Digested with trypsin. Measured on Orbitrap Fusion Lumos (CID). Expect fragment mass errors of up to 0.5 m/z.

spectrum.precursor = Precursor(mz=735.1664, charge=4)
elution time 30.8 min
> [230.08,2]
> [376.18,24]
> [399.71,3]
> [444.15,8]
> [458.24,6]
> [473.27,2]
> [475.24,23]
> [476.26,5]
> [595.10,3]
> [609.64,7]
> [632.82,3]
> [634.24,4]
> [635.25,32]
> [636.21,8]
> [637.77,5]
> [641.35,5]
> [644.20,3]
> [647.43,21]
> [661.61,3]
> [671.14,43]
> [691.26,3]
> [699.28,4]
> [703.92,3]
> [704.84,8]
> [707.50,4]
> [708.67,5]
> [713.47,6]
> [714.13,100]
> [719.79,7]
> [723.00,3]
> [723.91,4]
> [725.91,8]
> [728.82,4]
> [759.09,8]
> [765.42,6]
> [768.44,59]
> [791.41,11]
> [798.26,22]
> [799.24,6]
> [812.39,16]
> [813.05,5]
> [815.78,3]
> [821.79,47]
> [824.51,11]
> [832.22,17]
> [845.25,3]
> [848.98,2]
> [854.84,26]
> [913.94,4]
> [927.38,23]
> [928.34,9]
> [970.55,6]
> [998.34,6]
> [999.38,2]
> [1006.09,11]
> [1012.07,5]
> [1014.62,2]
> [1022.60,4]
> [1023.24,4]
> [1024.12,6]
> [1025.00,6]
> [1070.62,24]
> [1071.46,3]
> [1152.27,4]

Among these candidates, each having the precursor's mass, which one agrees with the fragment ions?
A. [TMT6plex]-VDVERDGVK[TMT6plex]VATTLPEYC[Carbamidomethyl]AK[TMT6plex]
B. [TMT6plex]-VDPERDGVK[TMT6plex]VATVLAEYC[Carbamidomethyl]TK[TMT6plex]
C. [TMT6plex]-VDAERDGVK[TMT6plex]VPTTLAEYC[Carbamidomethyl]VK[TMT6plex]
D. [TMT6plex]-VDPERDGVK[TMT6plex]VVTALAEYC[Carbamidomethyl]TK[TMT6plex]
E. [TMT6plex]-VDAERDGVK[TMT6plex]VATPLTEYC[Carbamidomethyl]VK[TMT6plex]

C, sequence [TMT6plex]-VDAERDGVK[TMT6plex]VPTTLAEYC[Carbamidomethyl]VK[TMT6plex]. b and y ions that find a matching peak: 9 for A, 12 for B, 28 for C, 11 for D and 23 for E.

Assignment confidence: very high, 99%
Peak labels:
b16^3	714.13
b17^3	768.44
b18^3	821.79
b15^3	671.14
y3	635.25
b16^2	1070.62
y1	376.18
y2	475.24
y5	927.38
y4	798.26
b14^3	647.43
y18^3	832.22
b15^2	1006.09
y5+i	928.34
b2	444.15
y3+i	636.21
y4+i	799.24
b14^2	970.55
y6	998.34
y2+i	476.26
b11^2	813.05
y14^2	1012.07
b13^2	913.94
b4	644.20
y6+i	999.38